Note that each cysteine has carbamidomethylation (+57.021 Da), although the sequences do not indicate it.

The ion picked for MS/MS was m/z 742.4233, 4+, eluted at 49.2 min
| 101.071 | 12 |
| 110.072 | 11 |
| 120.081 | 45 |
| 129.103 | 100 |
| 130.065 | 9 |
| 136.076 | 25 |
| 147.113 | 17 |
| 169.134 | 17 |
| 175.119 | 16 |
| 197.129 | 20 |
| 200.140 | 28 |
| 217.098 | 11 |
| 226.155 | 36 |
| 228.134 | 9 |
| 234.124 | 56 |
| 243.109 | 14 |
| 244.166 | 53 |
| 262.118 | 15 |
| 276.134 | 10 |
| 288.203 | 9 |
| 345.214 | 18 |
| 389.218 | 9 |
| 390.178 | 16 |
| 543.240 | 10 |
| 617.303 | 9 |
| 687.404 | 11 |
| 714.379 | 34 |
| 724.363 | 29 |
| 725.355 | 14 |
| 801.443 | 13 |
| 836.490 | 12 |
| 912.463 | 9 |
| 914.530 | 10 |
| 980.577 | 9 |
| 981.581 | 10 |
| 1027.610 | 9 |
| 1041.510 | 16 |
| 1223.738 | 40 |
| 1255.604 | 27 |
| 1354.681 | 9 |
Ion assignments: y1 +K = 147.113, y2 +P = 244.166, y6 = 687.404, y7 +N = 801.443, y8 +L = 914.530, y9 +I = 1027.610, y11 +PV = 1223.738, y18²⁺ = 981.581, b2 +NF = 262.118, b3 +Q = 390.178, b5 +NI = 617.303, y1-H2O = 129.103, y2-H2O = 226.155, a2 = 234.124, internal-YPK = 389.218, imm. Q = 101.071, imm. F = 120.081, imm. Y = 136.076
Match: NFQNIYPKPVTEIAKPVILNTTQIPK 90%
Molecular formula: C138H224N34O38 | Monoisotopic mass: 2965.6641 Da | Precursor mass error: +0.0 ppm | Backbone bonds with an ion: 11 of 25 | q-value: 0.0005 | Order not fixed by the main ion series: N1-F2, N4-I5, Y6-K8, P9-K15, P16-V17, T21-I24

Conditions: Conditions of this sample: material: SDS-PAGE gel band of immunoprecipitate; treatment: immunoprecipitation with monoclonal antibody; extract: antibody pull-down, in-gel digest. Protease for the digest: trypsin. Fragmentation type: HCD.